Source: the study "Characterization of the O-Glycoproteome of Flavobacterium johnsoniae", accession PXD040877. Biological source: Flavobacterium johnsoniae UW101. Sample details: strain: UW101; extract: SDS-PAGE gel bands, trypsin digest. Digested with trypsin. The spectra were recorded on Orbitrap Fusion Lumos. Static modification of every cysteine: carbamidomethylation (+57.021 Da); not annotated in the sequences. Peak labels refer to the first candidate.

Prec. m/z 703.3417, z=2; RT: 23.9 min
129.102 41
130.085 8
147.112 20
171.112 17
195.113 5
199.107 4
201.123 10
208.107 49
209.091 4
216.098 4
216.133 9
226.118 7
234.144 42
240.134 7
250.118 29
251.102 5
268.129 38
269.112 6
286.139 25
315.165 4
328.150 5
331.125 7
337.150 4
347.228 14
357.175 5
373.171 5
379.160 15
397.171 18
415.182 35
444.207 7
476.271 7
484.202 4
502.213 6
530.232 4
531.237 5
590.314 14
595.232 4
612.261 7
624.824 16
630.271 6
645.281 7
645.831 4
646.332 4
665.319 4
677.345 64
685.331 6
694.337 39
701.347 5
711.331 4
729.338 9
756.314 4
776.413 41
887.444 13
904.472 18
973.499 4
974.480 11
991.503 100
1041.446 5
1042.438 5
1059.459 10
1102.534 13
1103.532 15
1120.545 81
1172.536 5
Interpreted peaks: 147.112 = y(1) +K | 234.144 = y(2) +S | 347.228 = y(3) +L | 476.271 = y(4) +E | 590.314 = y(5) +N | 677.345 = y(6) +S | 776.413 = y(7) +V | 904.472 = y(8) +Q | 991.503 = y(9) +S | 1120.545 = y(10) +E | 624.824 = y(11)(2+) +K | 286.139 = b(2) +[+42.0106]-DK | 415.182 = b(3) +E | 502.213 = b(4) +S | 630.271 = b(5) +Q | 729.338 = b(6) +V | 1059.459 = b(9) +SNE | 530.232 = b(9)(2+) | 1172.536 = b(10) +L | 129.102 = y(1)-18 | 130.085 = y(1)-17 | 216.133 = y(2)-18 | 887.444 = y(8)-17 | 973.499 = y(9)-18 | 974.480 = y(9)-17 | 1102.534 = y(10)-18 | 268.129 = b(2)-18 | 269.112 = b(2)-17 | 397.171 = b(3)-18 | 484.202 = b(4)-18 | 612.261 = b(5)-18 | 711.331 = b(6)-18 | 1041.446 = b(9)-18 | 1042.438 = b(9)-17 | 701.347 = a(6) | 694.337 = precursor-18(2+) | 201.123 = int LS | 216.098 = int SQ | 315.165 = int SQV | 331.125 = int SNE | 357.175 = int NEL | 444.207 = int ESQV | 1103.532 = y(10)-18+i
Potential peptides:
1) [+42.0106]-DKESQVSNELSK 0.90
Modified residues: acetylation on the N-terminus
Matched intensity: 81%
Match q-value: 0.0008
Residues the ladder does not order: none